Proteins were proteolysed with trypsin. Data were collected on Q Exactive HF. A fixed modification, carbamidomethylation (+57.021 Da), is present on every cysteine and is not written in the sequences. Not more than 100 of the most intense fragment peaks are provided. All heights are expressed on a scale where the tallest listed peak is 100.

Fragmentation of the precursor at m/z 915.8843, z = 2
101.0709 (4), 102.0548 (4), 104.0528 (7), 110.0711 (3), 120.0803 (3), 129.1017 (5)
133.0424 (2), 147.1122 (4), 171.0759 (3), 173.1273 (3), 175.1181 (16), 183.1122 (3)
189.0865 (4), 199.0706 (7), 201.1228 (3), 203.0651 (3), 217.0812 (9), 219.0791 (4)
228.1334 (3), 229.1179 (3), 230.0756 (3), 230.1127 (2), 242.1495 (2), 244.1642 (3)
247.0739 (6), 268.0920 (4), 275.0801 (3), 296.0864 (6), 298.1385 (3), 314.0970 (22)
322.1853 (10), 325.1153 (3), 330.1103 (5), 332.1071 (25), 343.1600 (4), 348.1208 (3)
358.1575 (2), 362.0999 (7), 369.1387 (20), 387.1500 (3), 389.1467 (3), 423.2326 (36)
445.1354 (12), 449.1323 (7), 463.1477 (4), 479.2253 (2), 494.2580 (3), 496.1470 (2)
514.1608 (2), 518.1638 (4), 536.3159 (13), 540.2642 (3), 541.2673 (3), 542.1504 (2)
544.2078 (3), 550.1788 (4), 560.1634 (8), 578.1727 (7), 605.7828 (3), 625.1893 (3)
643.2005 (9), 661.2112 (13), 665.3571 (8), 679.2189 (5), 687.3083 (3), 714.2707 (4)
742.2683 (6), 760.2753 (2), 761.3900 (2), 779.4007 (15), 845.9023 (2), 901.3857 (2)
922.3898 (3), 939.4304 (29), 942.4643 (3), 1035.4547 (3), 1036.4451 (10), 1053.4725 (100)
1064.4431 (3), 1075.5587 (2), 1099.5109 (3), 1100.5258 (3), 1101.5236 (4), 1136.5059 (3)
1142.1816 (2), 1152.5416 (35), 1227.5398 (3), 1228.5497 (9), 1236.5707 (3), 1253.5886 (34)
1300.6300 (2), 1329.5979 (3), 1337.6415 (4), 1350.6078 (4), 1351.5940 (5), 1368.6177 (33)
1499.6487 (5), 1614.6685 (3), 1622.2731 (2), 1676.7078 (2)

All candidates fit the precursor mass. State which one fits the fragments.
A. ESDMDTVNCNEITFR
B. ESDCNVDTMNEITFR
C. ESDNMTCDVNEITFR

A.

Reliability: 99%
Ions assigned: a1 (102.0548) | imm M (104.0528) | imm F (120.0803) | imm C(cam) (133.0424) | internal TV-CO (173.1273) | y1 (175.1181) | internal TV-H2O (183.1122) | a2 (189.0865) | b2-H2O (199.0706) | internal TV (201.1228) | internal SD (203.0651) | b2 (217.0812) | internal DM-CO (219.0791) | internal DM (247.0739) | internal NC (275.0801) | b3-H2O (314.0970) | y2 (322.1853) | internal MDT-H2O (330.1103) | b3 (332.1071) | internal MDT (348.1208) | internal DMD (362.0999) | y3 (423.2326) | b4-H2O (445.1354) | internal SDMD (449.1323) | b4 (463.1477) | internal NCNE (518.1638) | y4 (536.3159) | a5 (550.1788) | b5-H2O (560.1634) | b5 (578.1727) | b6-H2O (661.2112) | y5 (665.3571) | b6 (679.2189) | b7-H2O (760.2753) | y6-H2O (761.3900) | y6 (779.4007) | y7 (939.4304) | y8-H2O (1035.4547) | y8-NH3 (1036.4451) | y8 (1053.4725) | y9 (1152.5416) | y10-NH3 (1236.5707) | y10 (1253.5886) | y11-H2O (1350.6078) | y11-NH3 (1351.5940) | y11 (1368.6177) | y12 (1499.6487) | y13 (1614.6685)